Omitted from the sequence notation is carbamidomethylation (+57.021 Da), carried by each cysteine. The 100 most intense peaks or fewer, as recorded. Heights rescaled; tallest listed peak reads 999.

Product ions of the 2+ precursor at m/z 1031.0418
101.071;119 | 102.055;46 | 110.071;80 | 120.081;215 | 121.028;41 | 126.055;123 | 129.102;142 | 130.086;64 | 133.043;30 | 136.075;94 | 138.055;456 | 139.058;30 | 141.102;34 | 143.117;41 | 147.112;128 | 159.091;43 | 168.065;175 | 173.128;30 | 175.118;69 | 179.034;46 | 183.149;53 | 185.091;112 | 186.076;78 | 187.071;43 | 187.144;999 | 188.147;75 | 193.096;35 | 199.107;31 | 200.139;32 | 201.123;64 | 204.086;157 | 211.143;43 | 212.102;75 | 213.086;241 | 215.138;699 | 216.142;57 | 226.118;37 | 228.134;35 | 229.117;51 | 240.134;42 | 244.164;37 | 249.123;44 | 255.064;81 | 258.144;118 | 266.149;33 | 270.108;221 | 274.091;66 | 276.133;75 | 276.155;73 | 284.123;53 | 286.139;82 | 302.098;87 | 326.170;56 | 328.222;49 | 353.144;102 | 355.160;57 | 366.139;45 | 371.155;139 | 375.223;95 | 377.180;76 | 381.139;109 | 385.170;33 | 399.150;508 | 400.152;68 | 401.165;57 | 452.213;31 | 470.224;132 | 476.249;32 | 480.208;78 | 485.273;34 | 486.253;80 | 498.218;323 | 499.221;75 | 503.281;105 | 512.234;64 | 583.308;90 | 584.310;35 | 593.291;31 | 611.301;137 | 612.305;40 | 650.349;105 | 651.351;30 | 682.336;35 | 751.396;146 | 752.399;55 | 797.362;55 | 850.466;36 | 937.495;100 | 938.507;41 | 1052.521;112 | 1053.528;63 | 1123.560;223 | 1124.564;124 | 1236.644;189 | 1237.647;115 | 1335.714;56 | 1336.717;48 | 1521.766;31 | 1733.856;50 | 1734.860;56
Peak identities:
147.112 → y1 +K
276.155 → y2 +E
375.223 → y3 +V
503.281 → y4 +Q
650.349 → y5 +F
751.396 → y6 +T
850.466 → y7 +V
937.495 → y8 +S
1052.521 → y9 +D
1123.560 → y10 +A
1236.644 → y11 +I
1335.714 → y12 +V
1521.766 → y14 +GE
1733.856 → y16 +PD
215.138 → b2 +TI
328.222 → b3 +L
129.102 → y1-H2O
130.086 → y1-NH3
258.144 → y2-H2O
485.273 → y4-H2O
486.253 → y4-NH3
187.144 → a2
270.108 → internal PDG
286.139 → internal GEV
302.098 → internal DGE
326.170 → internal LPD
377.180 → internal TFQ
399.150 → internal PDGE
401.165 → internal DGEV
476.249 → internal VTFQ
498.218 → internal PDGEV
611.301 → internal PDGEVI
101.071 → Imm-Q
102.055 → Imm-E
120.081 → Imm-F
188.147 → a2 iso1
216.142 → b2 iso1
400.152 → internal PDGE iso1
499.221 → internal PDGEV iso1
612.305 → internal PDGEVI iso1
651.351 → y5 iso1
752.399 → y6 iso1
1053.528 → y9 iso1
1124.564 → y10 iso1
1237.647 → y11 iso1
1336.717 → y12 iso1
1734.860 → y16 iso1
First choice: TILPDGEVIADSVTFQVEK
Est. probability: 99%
PTMs: none
Formula: C92H149N21O32
Error: +0.6 ppm
From protein: Murinoglobulin-1 (Mug1, Q03626)
Protein positions: 544-562
Species: Rattus norvegicus

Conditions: The sample originates from Rattus norvegicus. Sample conditions: method: nanoLC-MS/MS, data-dependent acquisition, label-free. The digest was prepared with trypsin.